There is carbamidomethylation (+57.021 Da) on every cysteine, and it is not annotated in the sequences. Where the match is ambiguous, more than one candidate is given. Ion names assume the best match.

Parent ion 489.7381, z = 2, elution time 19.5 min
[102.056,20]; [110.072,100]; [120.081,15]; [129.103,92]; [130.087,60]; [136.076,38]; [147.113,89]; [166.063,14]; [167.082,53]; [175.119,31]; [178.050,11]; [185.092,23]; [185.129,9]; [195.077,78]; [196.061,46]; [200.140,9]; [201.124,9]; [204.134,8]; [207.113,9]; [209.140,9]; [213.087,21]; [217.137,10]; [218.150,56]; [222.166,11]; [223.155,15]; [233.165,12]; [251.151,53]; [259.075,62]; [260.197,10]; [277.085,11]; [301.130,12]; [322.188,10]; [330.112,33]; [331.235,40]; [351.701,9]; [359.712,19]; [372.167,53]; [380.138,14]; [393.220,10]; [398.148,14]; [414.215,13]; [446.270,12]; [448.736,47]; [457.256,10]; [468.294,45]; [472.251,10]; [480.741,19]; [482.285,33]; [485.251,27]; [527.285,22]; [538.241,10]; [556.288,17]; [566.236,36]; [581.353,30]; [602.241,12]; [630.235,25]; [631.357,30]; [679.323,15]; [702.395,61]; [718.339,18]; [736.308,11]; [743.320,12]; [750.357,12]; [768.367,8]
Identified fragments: 147.113 = y1 +K | 218.150 = y2 +A | 331.235 = y3 +L | 468.294 = y4 +H | 631.357 = y5 +Y | 702.395 = y6 +A | 351.701 = y6^2+ | 277.085 = b2 +EM(+15.99) | 129.103 = y1-18 | 130.087 = y1-17 | 200.140 = y2-18 | 201.124 = y2-17 | 213.087 = b2-64 | 259.075 = b2-18 | 330.112 = b3-18 | 630.235 = b5-18 | 743.320 = b6-18 | 372.167 = b6-18^2+ | 768.367 = b7-64 | 102.056 = a1 | 185.129 = int LA | 223.155 = int HL-28 | 251.151 = int HL | 301.130 = int YH | 322.188 = int HLA | 414.215 = int YHL | 485.251 = int AYHL | 110.072 = H immonium | 136.076 = Y immonium
Sequence: EM(+15.99)AYHLAK [almost certain, 99%]
Calculated monoisotopic mass: 977.4641 Da; Share of listed intensity explained: 59%; Protein match: 11-beta-hydroxysteroid dehydrogenase 1 (HSD11B1, P28845); Observed mass: 977.462 Da; Order taken from the database: E1-M2

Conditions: organism=Homo sapiens. The sample: material: liver tissue; method: LC-MS/MS, Q Exactive HF. The digesting enzyme was trypsin. The experiment used HCD for fragmentation.